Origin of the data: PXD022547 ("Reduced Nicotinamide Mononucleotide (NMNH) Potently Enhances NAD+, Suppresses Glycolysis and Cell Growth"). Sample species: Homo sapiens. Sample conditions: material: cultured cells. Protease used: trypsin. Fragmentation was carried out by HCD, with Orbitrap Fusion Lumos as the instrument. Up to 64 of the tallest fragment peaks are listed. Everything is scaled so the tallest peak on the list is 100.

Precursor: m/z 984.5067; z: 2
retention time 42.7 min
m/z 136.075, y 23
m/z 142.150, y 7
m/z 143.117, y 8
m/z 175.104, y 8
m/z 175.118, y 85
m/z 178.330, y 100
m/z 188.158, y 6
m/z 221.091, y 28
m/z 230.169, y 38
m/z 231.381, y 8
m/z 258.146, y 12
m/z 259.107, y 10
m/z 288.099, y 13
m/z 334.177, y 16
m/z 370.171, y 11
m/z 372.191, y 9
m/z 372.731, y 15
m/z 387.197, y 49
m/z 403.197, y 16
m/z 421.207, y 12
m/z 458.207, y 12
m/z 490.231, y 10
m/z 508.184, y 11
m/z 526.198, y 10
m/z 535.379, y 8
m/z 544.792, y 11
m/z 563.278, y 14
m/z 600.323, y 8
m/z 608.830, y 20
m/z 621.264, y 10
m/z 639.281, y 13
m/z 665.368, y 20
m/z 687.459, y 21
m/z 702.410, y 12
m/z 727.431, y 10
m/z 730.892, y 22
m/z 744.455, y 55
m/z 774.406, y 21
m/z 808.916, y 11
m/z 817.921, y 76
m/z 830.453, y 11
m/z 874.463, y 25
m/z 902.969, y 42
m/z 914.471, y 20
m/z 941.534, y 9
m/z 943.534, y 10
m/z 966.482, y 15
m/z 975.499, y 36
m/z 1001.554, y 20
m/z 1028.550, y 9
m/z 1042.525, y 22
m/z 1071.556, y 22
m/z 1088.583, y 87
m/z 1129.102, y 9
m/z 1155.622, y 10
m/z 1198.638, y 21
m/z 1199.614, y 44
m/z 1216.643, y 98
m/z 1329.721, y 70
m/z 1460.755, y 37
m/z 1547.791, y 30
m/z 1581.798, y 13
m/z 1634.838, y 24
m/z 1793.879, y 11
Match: YGISSMIQSQEK[TMT6plex]PDR (99%)
Mods: a TMT 6/10/11-plex tag on K12
Calculated monoisotopic mass: 1966.9985 Da
Error: +0.2 ppm
Matched intensity: 75%
Bonds covered: 12 of 14
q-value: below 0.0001
Taxon: Homo sapiens
Peak annotations: 1216.643 = y8, 1088.583 = y7, 175.118 = y1, 817.921 = y12^2+, 1329.721 = y9, 744.455 = y4, 387.197 = y3, 1199.614 = y8-NH3, 902.969 = y14^2+, 230.169 = tag ion, 1460.755 = y10, 975.499 = precursor-H2O^2+, 1547.791 = y11, 221.091 = b2, 874.463 = y13^2+, 1634.838 = y12, 136.075 = Imm-Y, 1071.556 = y7-NH3, 730.892 = y10^2+, 1198.638 = y8-H2O, 774.406 = y11^2+, 608.830 = y8^2+, 665.368 = y9^2+, 1001.554 = y6, 334.177 = b3, 403.197 = b4-H2O, 639.281 = b6, 1581.798 = b12, 421.207 = b4, 258.146 = int(GIS), 370.171 = y3-NH3, 808.916 = y12-H2O^2+, 1793.879 = b14, 544.792 = y7^2+, 727.431 = y4-NH3, 621.264 = b6-H2O, 490.231 = b5-H2O, 600.323 = y8-NH3^2+